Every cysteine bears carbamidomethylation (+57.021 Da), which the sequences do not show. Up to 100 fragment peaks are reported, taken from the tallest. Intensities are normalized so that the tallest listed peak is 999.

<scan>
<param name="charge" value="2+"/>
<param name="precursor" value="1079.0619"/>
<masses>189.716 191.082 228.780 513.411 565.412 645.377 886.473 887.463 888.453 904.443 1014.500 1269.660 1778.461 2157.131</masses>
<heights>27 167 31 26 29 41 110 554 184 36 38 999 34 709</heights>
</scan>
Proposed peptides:
- PEGFKLDTPRVEDGAAIWR | low
Interpreted peaks:
| m/z | ion |
|---|---|
| 888.453 | b8 |
| 1269.660 | y11 |

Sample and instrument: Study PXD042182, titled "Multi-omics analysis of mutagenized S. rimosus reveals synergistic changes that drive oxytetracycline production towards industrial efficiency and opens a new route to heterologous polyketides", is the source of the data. Sample source (organism): Streptomyces rimosus subsp. rimosus. Experimental condition: material: cells. Digestion of the proteins employed trypsin. Acquisition was done on Q Exactive HF. The software merged each recognised isotope cluster into one peak at charge 1.